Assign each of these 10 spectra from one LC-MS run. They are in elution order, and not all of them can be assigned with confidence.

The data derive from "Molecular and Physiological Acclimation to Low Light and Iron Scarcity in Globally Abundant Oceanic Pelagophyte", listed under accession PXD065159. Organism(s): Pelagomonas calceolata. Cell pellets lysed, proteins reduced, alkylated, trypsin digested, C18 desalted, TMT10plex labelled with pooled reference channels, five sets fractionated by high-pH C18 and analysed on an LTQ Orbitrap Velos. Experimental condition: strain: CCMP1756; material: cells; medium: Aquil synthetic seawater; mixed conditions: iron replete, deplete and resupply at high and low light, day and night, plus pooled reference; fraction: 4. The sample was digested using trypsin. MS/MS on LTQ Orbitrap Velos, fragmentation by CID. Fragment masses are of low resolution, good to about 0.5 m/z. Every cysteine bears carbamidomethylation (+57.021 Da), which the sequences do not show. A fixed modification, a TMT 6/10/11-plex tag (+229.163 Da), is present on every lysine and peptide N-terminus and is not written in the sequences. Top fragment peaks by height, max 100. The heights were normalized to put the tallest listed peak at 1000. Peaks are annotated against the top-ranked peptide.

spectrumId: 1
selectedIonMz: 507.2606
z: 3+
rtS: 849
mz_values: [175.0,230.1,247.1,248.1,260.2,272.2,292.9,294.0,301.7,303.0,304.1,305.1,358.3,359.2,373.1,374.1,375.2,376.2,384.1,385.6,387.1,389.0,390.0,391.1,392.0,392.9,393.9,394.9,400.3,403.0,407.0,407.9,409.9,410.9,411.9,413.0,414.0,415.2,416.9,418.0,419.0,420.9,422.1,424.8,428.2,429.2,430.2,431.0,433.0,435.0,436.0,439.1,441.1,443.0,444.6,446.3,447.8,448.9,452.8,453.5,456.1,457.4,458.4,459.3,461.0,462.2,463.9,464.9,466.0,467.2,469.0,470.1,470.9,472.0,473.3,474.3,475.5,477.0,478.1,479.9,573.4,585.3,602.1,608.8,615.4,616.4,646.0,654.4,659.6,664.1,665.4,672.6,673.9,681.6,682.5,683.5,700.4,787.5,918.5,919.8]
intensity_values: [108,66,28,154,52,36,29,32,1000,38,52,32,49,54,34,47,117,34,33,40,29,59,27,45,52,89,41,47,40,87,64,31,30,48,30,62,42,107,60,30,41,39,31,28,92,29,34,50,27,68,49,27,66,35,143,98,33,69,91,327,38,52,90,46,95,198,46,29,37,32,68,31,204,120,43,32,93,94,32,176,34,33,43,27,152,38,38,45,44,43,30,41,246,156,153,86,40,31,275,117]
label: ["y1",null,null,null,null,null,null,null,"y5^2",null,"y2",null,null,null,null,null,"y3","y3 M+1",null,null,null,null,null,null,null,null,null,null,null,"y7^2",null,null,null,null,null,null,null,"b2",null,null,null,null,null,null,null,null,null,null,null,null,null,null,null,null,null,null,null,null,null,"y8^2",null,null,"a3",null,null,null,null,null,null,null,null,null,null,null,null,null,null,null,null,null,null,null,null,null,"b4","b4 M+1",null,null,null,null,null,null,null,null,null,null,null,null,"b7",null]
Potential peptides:
- ANAETSDARAER 0.90
Formula: C57[13C]4H103N20[15N]O24 | Monoisotopic mass: 1518.7589 Da | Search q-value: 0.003

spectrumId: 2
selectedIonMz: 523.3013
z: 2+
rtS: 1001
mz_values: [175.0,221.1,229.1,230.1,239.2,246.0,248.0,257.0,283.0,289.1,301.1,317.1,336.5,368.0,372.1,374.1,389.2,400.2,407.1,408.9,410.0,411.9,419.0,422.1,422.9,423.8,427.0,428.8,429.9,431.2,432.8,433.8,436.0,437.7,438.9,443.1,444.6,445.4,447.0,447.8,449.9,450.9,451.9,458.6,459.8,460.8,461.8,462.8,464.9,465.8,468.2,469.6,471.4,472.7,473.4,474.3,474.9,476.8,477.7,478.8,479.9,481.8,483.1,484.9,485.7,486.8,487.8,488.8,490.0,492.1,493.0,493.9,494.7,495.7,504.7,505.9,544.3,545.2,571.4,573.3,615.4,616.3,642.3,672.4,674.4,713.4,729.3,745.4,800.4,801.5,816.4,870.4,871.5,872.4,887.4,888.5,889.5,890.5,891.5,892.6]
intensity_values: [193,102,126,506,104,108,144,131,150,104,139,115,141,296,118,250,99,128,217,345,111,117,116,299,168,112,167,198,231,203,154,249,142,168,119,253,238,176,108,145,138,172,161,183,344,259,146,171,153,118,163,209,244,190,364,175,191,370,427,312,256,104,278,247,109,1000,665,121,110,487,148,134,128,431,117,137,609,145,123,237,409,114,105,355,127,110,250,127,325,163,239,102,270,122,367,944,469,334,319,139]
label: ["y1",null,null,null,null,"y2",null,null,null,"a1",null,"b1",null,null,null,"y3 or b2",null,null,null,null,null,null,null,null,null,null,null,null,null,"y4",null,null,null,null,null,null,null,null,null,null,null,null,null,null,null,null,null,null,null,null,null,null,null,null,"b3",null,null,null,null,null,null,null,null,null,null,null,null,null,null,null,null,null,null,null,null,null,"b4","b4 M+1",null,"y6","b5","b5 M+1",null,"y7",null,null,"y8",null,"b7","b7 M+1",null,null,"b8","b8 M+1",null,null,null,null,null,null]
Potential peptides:
- SGVAAGQAR 0.90
Formula: C40[13C]4H77N14[15N]O14 | Monoisotopic mass: 1044.5879 Da | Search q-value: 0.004

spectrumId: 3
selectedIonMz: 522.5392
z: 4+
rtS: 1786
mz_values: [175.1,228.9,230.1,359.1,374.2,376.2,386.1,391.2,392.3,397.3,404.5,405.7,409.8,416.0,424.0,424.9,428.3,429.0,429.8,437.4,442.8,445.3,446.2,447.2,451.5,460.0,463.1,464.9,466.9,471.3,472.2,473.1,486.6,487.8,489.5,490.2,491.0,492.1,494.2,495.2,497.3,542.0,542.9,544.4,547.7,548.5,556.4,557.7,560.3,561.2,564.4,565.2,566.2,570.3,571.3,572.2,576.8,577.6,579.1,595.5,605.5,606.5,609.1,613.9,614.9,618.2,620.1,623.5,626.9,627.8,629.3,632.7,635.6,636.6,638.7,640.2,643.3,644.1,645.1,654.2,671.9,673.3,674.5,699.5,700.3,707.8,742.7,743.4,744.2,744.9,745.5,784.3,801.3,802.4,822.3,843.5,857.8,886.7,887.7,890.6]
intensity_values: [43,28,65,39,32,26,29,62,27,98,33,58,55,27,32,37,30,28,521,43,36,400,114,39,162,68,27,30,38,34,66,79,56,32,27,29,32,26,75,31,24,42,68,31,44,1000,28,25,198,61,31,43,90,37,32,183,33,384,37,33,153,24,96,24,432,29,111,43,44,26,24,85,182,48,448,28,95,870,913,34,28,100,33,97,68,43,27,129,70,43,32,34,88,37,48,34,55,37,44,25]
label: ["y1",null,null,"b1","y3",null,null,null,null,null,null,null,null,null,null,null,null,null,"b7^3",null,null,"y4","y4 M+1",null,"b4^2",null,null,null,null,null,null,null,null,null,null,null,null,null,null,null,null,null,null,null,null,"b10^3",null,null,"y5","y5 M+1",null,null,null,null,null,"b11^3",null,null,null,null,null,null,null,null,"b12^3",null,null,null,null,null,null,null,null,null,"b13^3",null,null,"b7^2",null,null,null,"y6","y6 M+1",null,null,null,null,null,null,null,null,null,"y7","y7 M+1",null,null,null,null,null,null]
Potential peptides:
- EANKNRDQLDAQAR 0.95
Formula: C80[13C]8H149N27[15N]2O29 | Monoisotopic mass: 2086.1285 Da | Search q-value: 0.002 | Species: Pelagomonas calceolata

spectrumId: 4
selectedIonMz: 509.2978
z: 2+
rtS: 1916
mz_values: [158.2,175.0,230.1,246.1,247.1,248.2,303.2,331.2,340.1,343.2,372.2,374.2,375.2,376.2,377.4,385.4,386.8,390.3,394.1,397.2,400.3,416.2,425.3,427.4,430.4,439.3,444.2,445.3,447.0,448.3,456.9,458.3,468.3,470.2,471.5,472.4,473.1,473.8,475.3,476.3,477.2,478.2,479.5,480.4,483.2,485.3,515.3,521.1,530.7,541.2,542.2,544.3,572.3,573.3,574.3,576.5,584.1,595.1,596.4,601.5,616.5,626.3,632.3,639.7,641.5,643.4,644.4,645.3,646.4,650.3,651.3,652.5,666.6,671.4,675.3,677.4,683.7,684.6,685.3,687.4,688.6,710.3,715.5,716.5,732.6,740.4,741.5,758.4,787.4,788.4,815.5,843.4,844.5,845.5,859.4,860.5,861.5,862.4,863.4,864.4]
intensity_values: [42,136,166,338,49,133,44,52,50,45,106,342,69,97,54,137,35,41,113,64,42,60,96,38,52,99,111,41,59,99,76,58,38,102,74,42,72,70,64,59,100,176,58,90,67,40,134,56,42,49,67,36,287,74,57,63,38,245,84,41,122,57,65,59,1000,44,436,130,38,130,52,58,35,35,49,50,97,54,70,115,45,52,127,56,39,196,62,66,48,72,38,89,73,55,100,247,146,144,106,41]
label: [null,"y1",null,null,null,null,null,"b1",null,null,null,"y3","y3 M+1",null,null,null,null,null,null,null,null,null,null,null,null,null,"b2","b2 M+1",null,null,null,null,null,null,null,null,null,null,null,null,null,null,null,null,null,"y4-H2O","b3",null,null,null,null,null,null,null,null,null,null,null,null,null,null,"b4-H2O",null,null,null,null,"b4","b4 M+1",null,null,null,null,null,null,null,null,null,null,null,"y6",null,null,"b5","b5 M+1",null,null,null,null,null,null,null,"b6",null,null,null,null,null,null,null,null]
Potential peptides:
- TLAEAQR 0.70

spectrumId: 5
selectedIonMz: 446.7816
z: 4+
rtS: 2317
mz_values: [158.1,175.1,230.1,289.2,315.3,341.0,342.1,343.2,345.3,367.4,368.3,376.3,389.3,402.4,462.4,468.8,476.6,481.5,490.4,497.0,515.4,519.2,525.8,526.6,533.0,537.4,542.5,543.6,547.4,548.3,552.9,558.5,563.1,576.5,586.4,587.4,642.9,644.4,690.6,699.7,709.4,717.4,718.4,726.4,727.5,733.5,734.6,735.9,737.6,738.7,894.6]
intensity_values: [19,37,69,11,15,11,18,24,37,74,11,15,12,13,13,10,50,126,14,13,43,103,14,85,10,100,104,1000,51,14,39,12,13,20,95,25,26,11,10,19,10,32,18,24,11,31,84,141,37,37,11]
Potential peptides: unidentified

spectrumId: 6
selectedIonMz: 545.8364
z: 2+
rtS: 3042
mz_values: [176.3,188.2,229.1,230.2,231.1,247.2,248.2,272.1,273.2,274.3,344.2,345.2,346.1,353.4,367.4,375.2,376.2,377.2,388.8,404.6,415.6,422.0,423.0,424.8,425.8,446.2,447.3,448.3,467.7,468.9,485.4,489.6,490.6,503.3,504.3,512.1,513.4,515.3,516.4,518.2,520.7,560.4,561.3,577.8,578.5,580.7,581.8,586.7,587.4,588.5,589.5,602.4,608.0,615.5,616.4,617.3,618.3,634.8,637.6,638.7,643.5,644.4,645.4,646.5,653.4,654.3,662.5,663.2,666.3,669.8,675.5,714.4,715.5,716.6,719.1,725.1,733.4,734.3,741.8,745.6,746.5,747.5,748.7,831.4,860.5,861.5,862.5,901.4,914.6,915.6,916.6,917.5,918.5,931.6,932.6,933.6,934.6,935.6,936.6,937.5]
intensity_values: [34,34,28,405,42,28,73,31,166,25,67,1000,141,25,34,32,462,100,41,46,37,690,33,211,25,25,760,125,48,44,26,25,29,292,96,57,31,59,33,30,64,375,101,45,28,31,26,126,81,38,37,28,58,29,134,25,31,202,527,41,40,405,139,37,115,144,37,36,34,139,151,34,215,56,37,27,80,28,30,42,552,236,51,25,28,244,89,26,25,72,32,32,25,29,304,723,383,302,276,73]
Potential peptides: unidentified

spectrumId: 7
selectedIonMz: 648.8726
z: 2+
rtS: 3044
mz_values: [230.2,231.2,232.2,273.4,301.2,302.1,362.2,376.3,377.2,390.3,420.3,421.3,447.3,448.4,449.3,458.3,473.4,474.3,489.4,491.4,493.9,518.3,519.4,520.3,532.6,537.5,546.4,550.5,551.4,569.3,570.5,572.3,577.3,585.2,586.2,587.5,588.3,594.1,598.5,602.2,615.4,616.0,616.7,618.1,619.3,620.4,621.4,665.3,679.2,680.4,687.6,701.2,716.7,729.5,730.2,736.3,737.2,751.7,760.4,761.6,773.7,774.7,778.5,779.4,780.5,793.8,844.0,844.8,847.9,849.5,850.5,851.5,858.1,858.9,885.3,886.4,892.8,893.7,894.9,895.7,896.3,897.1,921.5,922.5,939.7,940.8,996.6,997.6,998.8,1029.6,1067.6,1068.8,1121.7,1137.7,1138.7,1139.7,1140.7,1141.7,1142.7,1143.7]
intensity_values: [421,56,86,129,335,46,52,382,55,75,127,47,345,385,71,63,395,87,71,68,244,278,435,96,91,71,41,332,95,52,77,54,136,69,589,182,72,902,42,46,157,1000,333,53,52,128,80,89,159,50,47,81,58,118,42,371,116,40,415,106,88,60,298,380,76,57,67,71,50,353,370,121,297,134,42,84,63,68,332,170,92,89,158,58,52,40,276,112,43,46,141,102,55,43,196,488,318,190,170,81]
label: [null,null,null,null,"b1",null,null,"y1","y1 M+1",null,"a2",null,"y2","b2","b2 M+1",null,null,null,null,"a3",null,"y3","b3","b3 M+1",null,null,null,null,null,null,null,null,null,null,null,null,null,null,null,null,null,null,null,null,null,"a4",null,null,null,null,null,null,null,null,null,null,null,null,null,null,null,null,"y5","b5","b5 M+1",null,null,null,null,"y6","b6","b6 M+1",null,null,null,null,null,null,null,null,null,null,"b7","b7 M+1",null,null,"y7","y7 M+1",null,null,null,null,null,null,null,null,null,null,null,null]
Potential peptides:
- AFAEMAAK 0.75

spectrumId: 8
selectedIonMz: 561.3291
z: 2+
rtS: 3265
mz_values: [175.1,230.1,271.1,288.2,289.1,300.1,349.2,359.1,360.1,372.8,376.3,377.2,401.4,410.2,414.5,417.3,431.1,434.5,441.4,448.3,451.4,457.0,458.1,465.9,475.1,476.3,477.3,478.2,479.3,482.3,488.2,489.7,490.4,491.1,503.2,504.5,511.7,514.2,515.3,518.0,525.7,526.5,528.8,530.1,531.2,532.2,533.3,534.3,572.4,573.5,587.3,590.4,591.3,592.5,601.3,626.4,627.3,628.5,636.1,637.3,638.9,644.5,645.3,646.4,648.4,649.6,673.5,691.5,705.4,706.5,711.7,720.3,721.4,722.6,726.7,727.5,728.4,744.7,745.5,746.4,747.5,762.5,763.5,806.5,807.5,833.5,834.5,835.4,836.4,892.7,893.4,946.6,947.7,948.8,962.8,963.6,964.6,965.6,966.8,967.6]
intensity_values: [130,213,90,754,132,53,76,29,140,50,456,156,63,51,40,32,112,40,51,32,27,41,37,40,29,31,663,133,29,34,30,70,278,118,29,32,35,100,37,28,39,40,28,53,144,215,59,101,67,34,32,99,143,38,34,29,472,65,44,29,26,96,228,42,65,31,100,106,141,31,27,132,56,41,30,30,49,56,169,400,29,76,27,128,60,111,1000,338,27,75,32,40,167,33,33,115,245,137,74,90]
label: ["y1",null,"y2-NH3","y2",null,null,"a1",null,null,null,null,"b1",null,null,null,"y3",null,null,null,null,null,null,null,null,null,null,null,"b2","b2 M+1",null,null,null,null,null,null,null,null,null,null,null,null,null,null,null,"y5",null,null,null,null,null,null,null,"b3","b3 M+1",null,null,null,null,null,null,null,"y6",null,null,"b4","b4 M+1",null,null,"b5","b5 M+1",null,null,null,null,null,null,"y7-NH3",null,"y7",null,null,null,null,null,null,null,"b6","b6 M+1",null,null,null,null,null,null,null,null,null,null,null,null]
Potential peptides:
- FTLGGEIR 0.90
Formula: C48[13C]4H85N12[15N]O14 | Monoisotopic mass: 1120.6443 Da | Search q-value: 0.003

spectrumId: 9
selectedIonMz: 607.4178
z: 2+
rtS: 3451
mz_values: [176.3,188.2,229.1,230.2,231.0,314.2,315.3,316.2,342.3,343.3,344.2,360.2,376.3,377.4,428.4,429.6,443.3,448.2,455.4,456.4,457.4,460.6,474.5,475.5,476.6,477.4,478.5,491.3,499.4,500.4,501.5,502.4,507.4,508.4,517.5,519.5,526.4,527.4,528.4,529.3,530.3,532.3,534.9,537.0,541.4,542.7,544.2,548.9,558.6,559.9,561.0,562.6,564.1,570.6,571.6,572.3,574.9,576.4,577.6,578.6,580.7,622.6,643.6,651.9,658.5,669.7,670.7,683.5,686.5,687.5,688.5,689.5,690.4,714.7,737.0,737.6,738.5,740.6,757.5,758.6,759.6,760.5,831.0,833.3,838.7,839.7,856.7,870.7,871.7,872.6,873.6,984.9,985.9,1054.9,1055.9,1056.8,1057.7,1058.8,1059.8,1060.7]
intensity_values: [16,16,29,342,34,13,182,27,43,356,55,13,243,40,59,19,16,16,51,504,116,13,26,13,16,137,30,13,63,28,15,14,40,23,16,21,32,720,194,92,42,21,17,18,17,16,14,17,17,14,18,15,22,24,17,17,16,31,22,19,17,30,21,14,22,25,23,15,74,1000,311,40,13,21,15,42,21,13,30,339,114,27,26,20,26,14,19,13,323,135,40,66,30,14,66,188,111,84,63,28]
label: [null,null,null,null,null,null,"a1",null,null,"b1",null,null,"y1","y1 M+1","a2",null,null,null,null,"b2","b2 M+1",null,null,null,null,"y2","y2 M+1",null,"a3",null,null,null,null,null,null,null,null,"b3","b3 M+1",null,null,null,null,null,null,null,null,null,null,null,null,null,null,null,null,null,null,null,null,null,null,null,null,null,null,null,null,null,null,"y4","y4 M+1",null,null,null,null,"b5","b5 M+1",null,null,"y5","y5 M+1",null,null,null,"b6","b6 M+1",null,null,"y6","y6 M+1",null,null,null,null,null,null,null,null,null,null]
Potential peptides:
- ILAPLTK 0.60

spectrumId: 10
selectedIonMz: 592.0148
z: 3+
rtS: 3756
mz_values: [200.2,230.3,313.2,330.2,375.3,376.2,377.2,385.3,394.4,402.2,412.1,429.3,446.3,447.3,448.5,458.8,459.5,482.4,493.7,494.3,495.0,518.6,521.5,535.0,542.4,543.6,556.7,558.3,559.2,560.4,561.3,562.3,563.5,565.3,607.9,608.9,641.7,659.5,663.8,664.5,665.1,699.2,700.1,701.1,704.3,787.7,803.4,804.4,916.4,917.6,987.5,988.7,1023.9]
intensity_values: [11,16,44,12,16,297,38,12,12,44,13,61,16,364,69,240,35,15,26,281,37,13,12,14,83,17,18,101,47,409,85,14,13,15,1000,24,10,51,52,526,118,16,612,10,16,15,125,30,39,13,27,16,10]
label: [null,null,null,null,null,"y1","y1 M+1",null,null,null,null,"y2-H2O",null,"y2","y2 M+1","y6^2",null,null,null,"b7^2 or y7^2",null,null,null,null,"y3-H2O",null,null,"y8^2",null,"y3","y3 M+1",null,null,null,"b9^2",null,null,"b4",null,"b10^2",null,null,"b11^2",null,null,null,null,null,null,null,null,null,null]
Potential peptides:
- SARDQAEARLAK 0.90
- CQDAVLAQVLAK 0.05
Different peptides fit this precursor.
Formula: C69[13C]8H134N22[15N]2O23 | Monoisotopic mass: 1773.0263 Da | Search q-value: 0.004